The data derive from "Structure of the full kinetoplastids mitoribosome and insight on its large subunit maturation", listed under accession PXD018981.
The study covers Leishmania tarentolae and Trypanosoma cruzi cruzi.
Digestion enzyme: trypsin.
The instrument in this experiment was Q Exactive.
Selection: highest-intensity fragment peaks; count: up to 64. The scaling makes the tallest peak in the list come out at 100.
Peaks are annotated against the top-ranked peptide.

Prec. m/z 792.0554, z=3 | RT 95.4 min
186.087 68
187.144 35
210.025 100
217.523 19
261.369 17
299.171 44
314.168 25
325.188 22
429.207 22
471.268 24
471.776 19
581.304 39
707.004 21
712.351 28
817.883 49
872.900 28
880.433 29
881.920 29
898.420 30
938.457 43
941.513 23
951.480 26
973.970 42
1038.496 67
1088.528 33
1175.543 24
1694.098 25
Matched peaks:
186.087: b2+
1038.496: y22++
817.883: y18++
299.171: b3+
938.457: y20++
973.970: y21++
1088.528: y12+
880.433: y10+
881.920: y19++
712.351: b14++
872.900: y19-H2O++
951.480: y11+
314.168: internal AIE
1175.543: y13+
Match: NAIEALQSAEATSHAASSATSGTAK, probability 90%
PTMs: none
Molecular formula: C96H160N30O40
Monoisotopic mass: 2373.1408 Da
Precursor mass error: +1.5 ppm
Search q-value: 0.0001
Source protein: Mitochondrial SSU ribosomal protein (ECC02_002768, A0A7J6YC73)
Location: 308-332
Observed mass: 2373.144 Da